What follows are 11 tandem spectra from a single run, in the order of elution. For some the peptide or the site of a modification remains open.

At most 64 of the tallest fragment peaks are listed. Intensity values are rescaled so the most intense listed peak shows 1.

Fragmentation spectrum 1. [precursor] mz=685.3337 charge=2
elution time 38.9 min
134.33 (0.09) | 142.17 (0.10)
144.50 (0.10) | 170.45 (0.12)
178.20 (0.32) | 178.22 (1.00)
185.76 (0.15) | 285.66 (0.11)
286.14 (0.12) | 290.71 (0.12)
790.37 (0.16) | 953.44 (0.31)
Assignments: 790.37 y5 | 953.44 y6 +Y | 286.14 b3-H2O
Proposed peptide: TTTIYEEDK(gg)R
Assignment confidence: 0.60
Measured neutral mass: 1368.653 Da

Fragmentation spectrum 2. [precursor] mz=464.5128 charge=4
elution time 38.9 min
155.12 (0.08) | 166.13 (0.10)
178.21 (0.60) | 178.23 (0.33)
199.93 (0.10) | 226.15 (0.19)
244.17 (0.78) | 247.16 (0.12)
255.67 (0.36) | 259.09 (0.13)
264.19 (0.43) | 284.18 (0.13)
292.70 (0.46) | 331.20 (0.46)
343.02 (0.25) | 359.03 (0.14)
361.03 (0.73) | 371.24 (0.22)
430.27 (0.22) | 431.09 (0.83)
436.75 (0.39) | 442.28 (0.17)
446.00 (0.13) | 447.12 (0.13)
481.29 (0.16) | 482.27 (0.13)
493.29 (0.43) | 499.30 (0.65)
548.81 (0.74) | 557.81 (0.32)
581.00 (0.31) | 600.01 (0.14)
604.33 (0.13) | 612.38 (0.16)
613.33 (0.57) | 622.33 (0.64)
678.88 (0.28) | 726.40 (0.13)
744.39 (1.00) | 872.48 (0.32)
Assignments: 244.17 y2 +PK | 331.20 y3 +S | 430.27 y4 +V | 744.39 y7 +GQE | 872.48 y8 +K | 436.75 y8 2+ | 493.29 y9 2+ +L | 557.81 y10 2+ +E | 622.33 y11 2+ +E | 678.88 y12 2+ +I | 371.24 b2 +K(gg)K | 499.30 b3 +Q | 612.38 b4 +I | 226.15 y2-H2O | 548.81 y10-H2O 2+ | 613.33 y11-H2O 2+ | 481.29 b3-H2O | 482.27 b3-NH3 | 259.09 internal EE
Proposed peptide: K(gg)KQIEELKGQEVSPK
Assignment confidence: 0.80
Other contenders: KK(gg)QIEELKGQEVSPK, 0.20
Measured neutral mass: 1854.022 Da

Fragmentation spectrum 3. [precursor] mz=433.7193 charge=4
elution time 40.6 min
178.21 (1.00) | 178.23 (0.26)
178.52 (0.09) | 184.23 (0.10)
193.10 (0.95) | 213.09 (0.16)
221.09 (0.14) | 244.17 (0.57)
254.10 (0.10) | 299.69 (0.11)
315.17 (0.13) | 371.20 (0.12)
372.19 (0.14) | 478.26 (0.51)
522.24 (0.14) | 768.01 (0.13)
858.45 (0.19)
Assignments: 244.17 y2 +PK | 858.45 y7 | 478.26 y8 2+ +P | 221.09 b2 +GY | 193.10 a2 | 213.09 internal PD | 372.19 internal EK(gg)
Proposed peptide: GYEK(gg)GQPDEELKPK
Assignment confidence: 0.90
Precursor error: +0.3 ppm; Bond coverage: 4 of 13; Measured neutral mass: 1730.848 Da; Residues the ladder does not order: G1-Y2, E3-Q6, D8-K12, P13-K14

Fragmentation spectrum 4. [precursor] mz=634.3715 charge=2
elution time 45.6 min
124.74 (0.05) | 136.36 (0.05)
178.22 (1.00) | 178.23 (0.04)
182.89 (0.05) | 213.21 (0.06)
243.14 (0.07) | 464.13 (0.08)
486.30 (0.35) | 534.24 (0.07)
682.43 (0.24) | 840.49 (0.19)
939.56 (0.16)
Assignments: 486.30 y3 +PK(gg)K | 682.43 y5 +PV | 840.49 y7 +SA | 939.56 y8 +V
Proposed peptide: GTGIVSAPVPK(gg)K
Assignment confidence: 0.85
Other contenders: GTGIVSAPVPKK(gg), 0.05
Precursor error: -0.9 ppm; Bond coverage: 4 of 11; Measured neutral mass: 1266.728 Da; Residues the ladder does not order: G1-I4, S6-A7, P8-V9, P10-K12

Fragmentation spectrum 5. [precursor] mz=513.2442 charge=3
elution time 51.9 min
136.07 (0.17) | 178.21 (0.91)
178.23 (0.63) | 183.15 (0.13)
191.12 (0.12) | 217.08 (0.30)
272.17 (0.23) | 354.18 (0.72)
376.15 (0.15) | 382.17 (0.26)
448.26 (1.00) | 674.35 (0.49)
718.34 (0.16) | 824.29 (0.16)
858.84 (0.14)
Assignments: 448.26 y4 | 674.35 y6 +PE | 217.08 b2 +TD
Proposed peptide: TDFK(gg)EEPEPGFK
Assignment confidence: 0.90
Precursor error: +0.7 ppm; Bond coverage: 3 of 11; Measured neutral mass: 1536.711 Da; Residues the ladder does not order: T1-D2, F3-E6, P7-E8, P9-K12

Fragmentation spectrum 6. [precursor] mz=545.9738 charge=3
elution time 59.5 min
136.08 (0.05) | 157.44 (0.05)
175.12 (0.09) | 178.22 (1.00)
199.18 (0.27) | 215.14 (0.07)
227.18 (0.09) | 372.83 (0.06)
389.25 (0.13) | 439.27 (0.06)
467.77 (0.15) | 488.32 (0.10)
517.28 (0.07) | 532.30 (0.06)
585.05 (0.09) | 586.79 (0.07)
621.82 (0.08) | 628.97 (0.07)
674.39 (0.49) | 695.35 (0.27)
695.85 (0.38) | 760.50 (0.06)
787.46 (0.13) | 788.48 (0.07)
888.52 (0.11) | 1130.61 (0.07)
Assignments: 175.12 y1 +R | 389.25 y3 +IT | 488.32 y4 +V | 674.39 y6 +EG | 787.46 y7 +L | 888.52 y8 +T
Proposed peptide: K(gg)TEFKTLEGVITR
Assignment confidence: 0.75
Other contenders: KTEFK(gg)TLEGVITR, 0.25
Measured neutral mass: 1634.900 Da

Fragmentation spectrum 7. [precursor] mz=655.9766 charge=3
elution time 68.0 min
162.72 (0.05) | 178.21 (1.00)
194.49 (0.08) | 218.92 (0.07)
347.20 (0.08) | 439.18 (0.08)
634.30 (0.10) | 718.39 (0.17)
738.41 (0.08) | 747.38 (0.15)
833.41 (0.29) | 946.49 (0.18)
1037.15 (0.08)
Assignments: 718.39 y5 | 833.41 y6 +D | 946.49 y7 +L
Proposed peptide: C(cam)PSC(cam)SFPALLDSDVK(gg)R
Assignment confidence: 0.60
Measured neutral mass: 1964.908 Da

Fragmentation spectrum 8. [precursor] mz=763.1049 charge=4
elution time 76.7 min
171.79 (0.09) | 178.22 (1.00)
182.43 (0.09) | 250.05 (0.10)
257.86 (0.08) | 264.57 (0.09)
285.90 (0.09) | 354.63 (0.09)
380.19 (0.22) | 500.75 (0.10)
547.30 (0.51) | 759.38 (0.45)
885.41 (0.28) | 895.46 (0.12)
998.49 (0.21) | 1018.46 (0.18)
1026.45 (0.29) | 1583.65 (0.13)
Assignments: 547.30 y4 | 759.38 y6 +PD | 380.19 y6 2+ | 1026.45 y15 2+ | 885.41 b8 | 998.49 b9 +L
Proposed peptide: KLPDGMDQLPEK(gg)WYC(cam)SNNPDPQFR
Assignment confidence: 0.60
Measured neutral mass: 3048.390 Da

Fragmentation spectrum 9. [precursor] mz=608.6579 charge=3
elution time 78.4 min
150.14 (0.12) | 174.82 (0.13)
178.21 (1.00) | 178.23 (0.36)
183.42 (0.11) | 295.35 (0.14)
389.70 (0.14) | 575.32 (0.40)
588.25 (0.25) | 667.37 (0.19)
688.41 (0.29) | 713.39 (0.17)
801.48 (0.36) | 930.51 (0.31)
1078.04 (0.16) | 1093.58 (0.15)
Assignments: 575.32 y4 | 688.41 y5 +I | 801.48 y6 +L | 930.51 y7 +E | 1093.58 y8 +Y | 667.37 b8-CH4SO
Proposed peptide: AGLGTAM(ox)LYELIEK(gg)GK
Assignment confidence: 0.85
Other contenders: AGLGTAM(ox)LYELIEKGK(gg), 0.05
Precursor error: +1.1 ppm; Bond coverage: 5 of 15; Measured neutral mass: 1822.952 Da; Residues the ladder does not order: A1-L8, E13-K16

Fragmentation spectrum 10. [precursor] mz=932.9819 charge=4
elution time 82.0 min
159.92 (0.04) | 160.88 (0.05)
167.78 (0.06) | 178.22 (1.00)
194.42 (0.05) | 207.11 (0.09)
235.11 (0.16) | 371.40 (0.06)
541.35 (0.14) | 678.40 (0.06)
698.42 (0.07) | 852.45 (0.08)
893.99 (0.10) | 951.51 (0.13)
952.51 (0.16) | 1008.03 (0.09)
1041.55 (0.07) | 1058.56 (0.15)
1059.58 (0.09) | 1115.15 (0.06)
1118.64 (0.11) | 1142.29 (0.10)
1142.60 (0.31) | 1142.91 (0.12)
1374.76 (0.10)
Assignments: 541.35 y5 | 678.40 y6 +H | 1118.64 y10 | 893.99 y15 2+ | 951.51 y16 2+ +D | 1008.03 y17 2+ +I | 1058.56 y18 2+ +T | 235.11 b2 +AY | 207.11 a2
Proposed peptide: AYAPEQLQK(gg)QDNLTIDTQYYLAQQIHPVVAR
Assignment confidence: 0.90
Precursor error: +0.7 ppm; Bond coverage: 8 of 30; Measured neutral mass: 3727.898 Da; Residues the ladder does not order: A1-Y2, A3-L13, T17-L21, A22-I25, P27-R31

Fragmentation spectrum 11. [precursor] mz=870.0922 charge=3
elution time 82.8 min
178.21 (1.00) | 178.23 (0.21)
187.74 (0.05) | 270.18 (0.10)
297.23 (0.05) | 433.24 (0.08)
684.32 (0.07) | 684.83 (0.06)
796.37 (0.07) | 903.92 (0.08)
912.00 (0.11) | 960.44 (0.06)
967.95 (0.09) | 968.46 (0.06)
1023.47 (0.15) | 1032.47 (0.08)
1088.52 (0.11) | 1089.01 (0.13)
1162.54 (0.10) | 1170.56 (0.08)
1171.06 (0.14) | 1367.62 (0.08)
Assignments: 1162.54 y7 | 903.92 y13 2+ | 967.95 y14 2+ +Q | 1088.52 y16 2+ +IQ | 270.18 b3 +GLV | 433.24 b4 +Y | 1023.47 y15-NH3 2+
Proposed peptide: GLVYIQQTDDSLIHFC(cam)WK(gg)DR
Assignment confidence: 0.90
Precursor error: +0.3 ppm; Bond coverage: 5 of 19; Measured neutral mass: 2607.255 Da; Residues the ladder does not order: G1-V3, I5-Q6, T8-I13, H14-R20

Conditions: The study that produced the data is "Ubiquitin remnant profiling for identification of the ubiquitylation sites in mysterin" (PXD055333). Species: Homo sapiens. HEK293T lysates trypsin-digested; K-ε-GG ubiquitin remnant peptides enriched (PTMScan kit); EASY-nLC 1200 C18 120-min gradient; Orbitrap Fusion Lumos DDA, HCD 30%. Experimental condition: strain: HEK293T; material: cells; extract: K-ε-GG ubiquitin remnant peptide enrichment. Proteolysis was carried out with trypsin. Mass spectrometer Orbitrap Fusion Lumos, fragmentation HCD.